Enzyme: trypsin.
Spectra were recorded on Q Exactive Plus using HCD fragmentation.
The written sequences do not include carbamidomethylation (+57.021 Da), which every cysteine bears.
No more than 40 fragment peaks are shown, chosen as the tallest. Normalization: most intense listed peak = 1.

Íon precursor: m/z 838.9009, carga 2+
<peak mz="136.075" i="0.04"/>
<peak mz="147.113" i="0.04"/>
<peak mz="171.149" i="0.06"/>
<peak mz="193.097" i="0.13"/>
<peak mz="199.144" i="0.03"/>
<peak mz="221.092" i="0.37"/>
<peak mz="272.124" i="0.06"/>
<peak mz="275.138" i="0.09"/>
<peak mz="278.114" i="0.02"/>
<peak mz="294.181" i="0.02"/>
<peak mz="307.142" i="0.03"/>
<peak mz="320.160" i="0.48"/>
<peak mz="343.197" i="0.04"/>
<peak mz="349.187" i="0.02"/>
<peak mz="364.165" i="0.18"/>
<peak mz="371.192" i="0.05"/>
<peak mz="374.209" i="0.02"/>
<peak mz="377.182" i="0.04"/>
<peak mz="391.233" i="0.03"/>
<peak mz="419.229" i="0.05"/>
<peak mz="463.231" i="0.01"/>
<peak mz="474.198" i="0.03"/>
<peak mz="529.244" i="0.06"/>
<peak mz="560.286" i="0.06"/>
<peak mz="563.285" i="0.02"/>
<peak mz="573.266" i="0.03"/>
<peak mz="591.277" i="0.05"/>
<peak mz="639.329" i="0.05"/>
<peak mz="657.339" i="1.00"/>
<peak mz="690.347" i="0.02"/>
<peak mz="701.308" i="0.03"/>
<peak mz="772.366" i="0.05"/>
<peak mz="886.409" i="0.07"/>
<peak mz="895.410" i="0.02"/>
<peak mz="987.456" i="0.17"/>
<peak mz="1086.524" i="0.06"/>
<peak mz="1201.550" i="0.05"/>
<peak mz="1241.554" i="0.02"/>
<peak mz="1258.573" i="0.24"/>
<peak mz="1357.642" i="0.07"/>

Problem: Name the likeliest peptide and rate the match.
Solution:
- GYVVGDVTNDPPVGCK | 0.99

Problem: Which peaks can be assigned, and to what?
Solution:
y6 657.339
b3 320.160
b2 221.092
y12 1258.573
y3 364.165
y9 987.456
a2 193.097
y13 1357.642
y8 886.409
y10 1086.524
y5 560.286
int(VGD) 272.124
int(VV-CO) 171.149
b4 419.229
y11 1201.550
b6 591.277
int(VVGD) 371.192
y7 772.366
Imm-Y 136.075
y1 147.113
a4 391.233
y2 307.142
int(VV) 199.144
b6-H2O 573.266
int(PPV) 294.181
b7 690.347
y12-NH3 1241.554
a6 563.285
y4 463.231